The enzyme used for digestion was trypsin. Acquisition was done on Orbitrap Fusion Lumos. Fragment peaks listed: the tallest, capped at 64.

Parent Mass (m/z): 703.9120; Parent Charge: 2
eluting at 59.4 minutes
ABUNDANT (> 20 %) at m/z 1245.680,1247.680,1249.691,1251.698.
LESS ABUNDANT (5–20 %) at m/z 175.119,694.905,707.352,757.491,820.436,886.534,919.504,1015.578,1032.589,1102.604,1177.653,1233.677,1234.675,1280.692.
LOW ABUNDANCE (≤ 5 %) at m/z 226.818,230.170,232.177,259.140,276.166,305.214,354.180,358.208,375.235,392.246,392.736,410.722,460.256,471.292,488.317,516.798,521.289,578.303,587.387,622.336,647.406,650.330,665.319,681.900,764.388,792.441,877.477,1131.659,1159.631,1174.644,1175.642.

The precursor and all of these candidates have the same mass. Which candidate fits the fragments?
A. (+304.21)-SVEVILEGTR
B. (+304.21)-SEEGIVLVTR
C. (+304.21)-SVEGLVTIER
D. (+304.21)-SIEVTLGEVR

(+304.21)-SEEGIVLVTR, labeled B. Tally of matched b and y ions: 5 for A, 16 for B, 3 for C and 4 for D.

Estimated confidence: 0.99
Explained peaks:
175.119: y1
259.140: y2-NH3
276.166: y2
305.214: whole tag
358.208: y3-NH3
375.235: y3
392.246: b1
471.292: y4-NH3
488.317: y4
521.289: b2
587.387: y5
622.336: a3
650.330: b3
694.905: prec-H2O 2+
707.352: b4
757.491: y7
792.441: a5
820.436: b5
886.534: y8
919.504: b6
1015.578: y9
1032.589: b7
1131.659: b8